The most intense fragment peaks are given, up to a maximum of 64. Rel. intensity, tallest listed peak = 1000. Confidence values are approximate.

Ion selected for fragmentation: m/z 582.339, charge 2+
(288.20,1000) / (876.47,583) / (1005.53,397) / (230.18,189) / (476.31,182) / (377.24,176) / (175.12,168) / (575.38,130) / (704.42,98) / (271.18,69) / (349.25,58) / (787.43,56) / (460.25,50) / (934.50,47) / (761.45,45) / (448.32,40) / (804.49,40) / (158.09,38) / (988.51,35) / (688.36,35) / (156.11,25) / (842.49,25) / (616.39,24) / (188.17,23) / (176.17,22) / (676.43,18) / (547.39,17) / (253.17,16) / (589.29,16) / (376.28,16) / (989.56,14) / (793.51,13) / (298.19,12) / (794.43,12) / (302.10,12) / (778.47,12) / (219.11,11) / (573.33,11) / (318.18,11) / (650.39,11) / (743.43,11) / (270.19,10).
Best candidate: (tmt)-FVVEGDLR
Certainty: confident, 99%
Modified residues: a TMT 6/10/11-plex tag on the N-terminus
Bonds covered: 7 of 7
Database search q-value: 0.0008
Precursor neutral mass: 1162.663 Da
Order not shown by the fragments: none
Peaks accounted for: y1-NH3 at 158.09, y1 at 175.12, y2-H2O at 270.19, y2-NH3 at 271.18, y2 at 288.20, internal EGD at 302.10, a1 at 349.25, b1 at 377.24, a2 at 448.32, y4 at 460.25, b2 at 476.31, a3 at 547.39, prec-H2O²⁺ at 573.33, b3 at 575.38, y5 at 589.29, a4 at 676.43, y6 at 688.36, b4 at 704.42, b5-H2O at 743.43, b5 at 761.45, y7 at 787.43, b6 at 876.47, b7 at 989.56

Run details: Organism of origin: Escherichia coli. Recorded for this sample: strain: DH5-alpha; material: cell lysate digest; medium: LB broth. Digestion enzyme: trypsin. Instrument: Orbitrap Fusion, HCD.